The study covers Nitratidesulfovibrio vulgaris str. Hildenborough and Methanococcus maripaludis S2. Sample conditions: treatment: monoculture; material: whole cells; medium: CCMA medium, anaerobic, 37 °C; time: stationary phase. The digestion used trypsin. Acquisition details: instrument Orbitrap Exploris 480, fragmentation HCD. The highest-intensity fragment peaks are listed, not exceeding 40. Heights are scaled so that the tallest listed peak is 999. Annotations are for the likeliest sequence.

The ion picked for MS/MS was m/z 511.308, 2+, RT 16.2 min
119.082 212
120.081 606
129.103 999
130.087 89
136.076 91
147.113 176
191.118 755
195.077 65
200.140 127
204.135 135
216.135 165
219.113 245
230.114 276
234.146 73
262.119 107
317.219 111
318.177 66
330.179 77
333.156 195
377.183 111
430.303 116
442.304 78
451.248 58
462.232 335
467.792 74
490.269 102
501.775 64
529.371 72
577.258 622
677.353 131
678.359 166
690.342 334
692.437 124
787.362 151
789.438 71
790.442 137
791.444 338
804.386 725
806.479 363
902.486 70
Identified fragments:
* 147.113 = y1
* 204.135 = y2
* 317.219 = y3
* 430.303 = y4
* 529.371 = y5
* 692.437 = y6
* 806.479 = y7
* 467.792 = y8++
* 216.135 = b2
* 330.179 = b3
* 129.103 = y1-H2O
* 130.087 = y1-NH3
* 136.076 = imm(Y)
Call: SKNYVLLGK, 99%
PTMs: none
Intensity explained: 29%
Measured neutral mass: 1020.601 Da
Order taken from the database: none
Likely interfering peptide: AFNIDGSGNK, charge 2, m/z 511.75; its peaks: b2 219.113, y3 318.177, b3 333.156, y5 462.232, y6 577.258, y7 690.342, y8 804.386